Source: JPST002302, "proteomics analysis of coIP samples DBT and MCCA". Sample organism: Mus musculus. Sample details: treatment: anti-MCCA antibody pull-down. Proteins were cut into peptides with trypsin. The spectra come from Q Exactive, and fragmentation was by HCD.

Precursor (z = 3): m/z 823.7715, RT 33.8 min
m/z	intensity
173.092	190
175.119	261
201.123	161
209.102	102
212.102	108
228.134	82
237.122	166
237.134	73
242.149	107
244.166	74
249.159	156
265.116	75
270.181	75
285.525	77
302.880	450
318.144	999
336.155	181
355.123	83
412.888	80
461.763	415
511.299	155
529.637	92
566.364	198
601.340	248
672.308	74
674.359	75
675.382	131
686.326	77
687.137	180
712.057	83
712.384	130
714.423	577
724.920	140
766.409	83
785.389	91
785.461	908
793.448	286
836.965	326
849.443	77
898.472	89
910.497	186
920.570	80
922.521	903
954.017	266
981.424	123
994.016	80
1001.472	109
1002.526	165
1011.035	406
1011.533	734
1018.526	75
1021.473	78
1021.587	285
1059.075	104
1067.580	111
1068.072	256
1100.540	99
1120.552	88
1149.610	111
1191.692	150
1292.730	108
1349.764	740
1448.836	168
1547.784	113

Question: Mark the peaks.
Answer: 318.144 b3-H2O; 785.461 y7; 922.521 y8; 1349.764 y13; 1011.533 y19 2+ 13C; 714.423 y6; 461.763 y8 2+; 1011.035 y19 2+; 836.965 y16 2+; 793.448 y15 2+; 1021.587 y9; 954.017 y18 2+; 175.119 y1; 601.340 y5; 173.092 b2; 910.497 y17 2+; 336.155 b3; 1448.836 y14; 237.122 internal-TY-CO; 1002.526 y19-NH3 2+; 511.299 y9 2+; 1191.692 y11; 724.920 y14 2+; 675.382 y13 2+; 1547.784 b15; 1067.580 y20 2+; 1292.730 y12; 209.102 internal-HA; 712.057 y20 3+; 766.409 y21 3+; 228.134 internal-LN; 1021.473 b9; 270.181 internal-GIV; 265.116 internal-TY; 237.134 internal-HV

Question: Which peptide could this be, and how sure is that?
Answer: ATYLNSFSHVGTGIVHAINNVVR
Conf.: 99%
Runners-up: none found